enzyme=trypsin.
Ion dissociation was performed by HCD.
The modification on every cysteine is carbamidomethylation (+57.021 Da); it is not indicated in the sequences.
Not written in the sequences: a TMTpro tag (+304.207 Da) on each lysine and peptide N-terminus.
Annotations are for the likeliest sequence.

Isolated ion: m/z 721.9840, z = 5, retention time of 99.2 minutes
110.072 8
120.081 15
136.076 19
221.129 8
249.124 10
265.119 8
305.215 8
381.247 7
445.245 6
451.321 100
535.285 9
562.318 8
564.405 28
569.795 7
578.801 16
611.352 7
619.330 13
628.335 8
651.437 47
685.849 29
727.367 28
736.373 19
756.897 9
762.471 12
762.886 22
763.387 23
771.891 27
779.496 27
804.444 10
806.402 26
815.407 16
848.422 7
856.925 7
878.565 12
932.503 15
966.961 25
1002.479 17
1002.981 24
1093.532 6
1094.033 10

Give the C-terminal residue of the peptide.
Residue: lysine (K).

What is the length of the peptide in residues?
Its length is 27 residues.

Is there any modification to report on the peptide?
No reportable modification.

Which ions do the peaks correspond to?
m/z 451.321: y1
m/z 564.405: y2
m/z 651.437: y3
m/z 779.496: y4
m/z 878.565: y5
m/z 562.318: b2
m/z 804.444: b4
m/z 932.503: b5
m/z 535.285: b6 2+
m/z 578.801: b7 2+
m/z 628.335: b8 2+
m/z 685.849: b9 2+
m/z 736.373: b10 2+
m/z 771.891: b11 2+
m/z 815.407: b12 2+
m/z 966.961: b15 2+
m/z 1002.479: b16 2+
m/z 762.471: y4-NH3
m/z 381.247: y4-H2O 2+
m/z 569.795: b7-H2O 2+
m/z 619.330: b8-H2O 2+
m/z 727.367: b10-H2O 2+
m/z 762.886: b11-H2O 2+
m/z 806.402: b12-H2O 2+
m/z 856.925: b13-H2O 2+
m/z 1093.532: b18-H2O 2+
m/z 1094.033: b18-NH3 2+
m/z 221.129: int(TF-CO)
m/z 249.124: int(TF)
m/z 265.119: int(TY)
m/z 110.072: imm(H)
m/z 120.081: imm(F)
m/z 136.076: imm(Y)
m/z 305.215: intact tag
m/z 763.387: b11-H2O 2+ iso1
m/z 1002.981: b16 2+ iso1

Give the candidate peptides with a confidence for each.
QELEQHSVDTASTSDAVTFITYVQSLK
Probability correct: 99%

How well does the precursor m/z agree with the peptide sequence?
The expected m/z is 721.9824, making the error +2.2 ppm.

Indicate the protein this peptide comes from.
Cytoplasmic dynein 1 heavy chain 1 (Dync1h1, Q9JHU4), residues 1149 to 1175.